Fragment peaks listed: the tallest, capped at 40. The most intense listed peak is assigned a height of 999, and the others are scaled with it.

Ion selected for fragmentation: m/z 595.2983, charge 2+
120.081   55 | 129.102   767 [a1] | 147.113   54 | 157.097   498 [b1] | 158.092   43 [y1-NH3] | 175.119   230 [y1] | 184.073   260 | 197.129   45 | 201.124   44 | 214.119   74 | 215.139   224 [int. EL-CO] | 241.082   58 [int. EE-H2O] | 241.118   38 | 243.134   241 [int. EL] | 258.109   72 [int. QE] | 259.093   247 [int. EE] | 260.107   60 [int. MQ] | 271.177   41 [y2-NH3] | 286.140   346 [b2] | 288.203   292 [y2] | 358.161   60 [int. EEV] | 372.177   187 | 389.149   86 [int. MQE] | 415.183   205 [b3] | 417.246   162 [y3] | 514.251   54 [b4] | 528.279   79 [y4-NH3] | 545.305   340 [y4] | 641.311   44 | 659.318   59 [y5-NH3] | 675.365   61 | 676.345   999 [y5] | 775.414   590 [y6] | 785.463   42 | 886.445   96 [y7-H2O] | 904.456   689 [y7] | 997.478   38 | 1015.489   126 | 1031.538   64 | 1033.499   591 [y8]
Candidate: [Carbamyl]-LEEVMQELR
Match confidence: secure, 99%
Precursor error: +1.0 ppm; Explained intensity: 86%; Cleavages seen: 8 of 8; Species: Homo sapiens; Precursor neutral mass: 1188.582 Da; Stretches of unproven order: none

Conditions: The specimen is from Homo sapiens. The sample: clinical group: histologically normal; time: adult; material: monocytes; extract: basic reversed-phase peptide fractionation; method: basic reversed-phase fractionation, LTQ Orbitrap Elite; fraction: 07. The peptides come from proteins digested with trypsin. How were the ions fragmented? By HCD.